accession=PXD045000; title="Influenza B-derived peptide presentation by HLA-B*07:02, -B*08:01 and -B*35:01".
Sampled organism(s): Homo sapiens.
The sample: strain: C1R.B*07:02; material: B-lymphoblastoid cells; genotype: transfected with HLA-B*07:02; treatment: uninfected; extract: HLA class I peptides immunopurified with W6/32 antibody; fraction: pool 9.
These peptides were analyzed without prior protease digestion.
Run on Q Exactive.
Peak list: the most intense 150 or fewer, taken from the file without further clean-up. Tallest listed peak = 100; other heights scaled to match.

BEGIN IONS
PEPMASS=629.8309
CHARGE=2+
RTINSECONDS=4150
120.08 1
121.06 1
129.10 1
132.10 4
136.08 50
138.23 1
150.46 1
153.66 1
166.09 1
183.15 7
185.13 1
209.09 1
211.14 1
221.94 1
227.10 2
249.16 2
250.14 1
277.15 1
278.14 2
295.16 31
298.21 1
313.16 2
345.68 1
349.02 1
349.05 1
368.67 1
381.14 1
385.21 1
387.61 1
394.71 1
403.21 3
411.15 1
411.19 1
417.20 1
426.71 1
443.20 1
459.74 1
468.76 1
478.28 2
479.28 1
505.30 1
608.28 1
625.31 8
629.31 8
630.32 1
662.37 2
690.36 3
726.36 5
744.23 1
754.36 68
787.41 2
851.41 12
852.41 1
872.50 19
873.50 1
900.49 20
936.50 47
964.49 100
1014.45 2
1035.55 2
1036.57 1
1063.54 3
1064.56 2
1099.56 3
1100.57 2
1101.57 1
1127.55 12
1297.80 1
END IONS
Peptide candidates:
#1 [Gln->pyro-Glu]-QPRLM[Oxidation]EPIYL [0.99]
Monoisotopic mass: 1257.6427 Da
Mass error: +3.6 ppm
Share of listed intensity explained: 85%
Backbone bonds with an ion: 7 of 9
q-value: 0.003
Annotation: 132.10 y1; 136.08 imm. Y; 183.15 PI-CO internal; 209.09 b2; 211.14 PI internal; 227.10 EP internal; 277.15 y2-H2O; 295.16 y2; 313.16 b5 2+; 368.67 b6-H2O 2+; 417.20 b7-H2O 2+; 478.28 b4; 479.28 b4 M+1; 505.30 y4; 608.28 b5-NH3; 625.31 b5; 690.36 b6-CH4SO; 726.36 a6; 754.36 b6; 787.41 b7-CH4SO; 851.41 b7; 852.41 b7 M+1; 900.49 b8-CH4SO; 936.50 a8; 964.49 b8; 1099.56 a9; 1127.55 b9